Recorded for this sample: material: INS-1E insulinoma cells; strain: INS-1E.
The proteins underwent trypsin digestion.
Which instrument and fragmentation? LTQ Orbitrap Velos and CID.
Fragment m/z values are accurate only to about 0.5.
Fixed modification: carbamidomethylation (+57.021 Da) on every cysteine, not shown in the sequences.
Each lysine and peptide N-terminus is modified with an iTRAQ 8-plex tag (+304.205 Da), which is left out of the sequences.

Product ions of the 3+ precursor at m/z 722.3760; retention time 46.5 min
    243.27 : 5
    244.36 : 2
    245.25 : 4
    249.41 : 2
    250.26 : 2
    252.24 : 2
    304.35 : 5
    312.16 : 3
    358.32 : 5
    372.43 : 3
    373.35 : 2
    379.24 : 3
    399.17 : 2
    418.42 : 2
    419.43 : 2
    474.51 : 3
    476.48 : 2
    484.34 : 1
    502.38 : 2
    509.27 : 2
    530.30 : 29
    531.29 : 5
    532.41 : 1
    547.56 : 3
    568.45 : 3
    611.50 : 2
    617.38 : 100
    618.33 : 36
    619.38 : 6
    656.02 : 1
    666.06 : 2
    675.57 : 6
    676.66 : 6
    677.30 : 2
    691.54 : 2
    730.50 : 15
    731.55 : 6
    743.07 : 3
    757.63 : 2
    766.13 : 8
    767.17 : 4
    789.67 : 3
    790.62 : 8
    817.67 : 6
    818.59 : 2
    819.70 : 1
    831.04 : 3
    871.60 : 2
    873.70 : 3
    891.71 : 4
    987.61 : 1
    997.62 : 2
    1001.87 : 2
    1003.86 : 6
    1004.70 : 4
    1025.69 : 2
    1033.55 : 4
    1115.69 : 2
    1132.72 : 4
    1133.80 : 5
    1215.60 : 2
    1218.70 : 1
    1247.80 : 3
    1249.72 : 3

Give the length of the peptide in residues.
It contains 16 residues.

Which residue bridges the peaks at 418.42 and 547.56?
It works out to 129.14, which fits glutamate (E) (residue mass 129.04).

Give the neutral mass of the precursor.
Subtract 1.00728 from the m/z and multiply the result by 3: 2164.106 Da.

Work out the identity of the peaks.
304.35: y2 +ER | 530.30: y4 +PE | 617.38: y5 +S | 730.50: y6 +I | 817.67: y7 +S | 1033.55: y9 +DT | 418.42: b1 +L | 547.56: b2 +E | 789.67: b4 +EL | 1003.86: b6 +TL | 1132.72: b7 +E | 1247.80: b8 +D | 766.13: b11-H2O++ | 531.29: y4 M+1 | 618.33: y5 M+1 | 731.55: y6 M+1 | 818.59: y7 M+1 | 1004.70: b6 M+1

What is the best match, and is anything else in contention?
{"LEELTLEDTSISPEER": 0.99}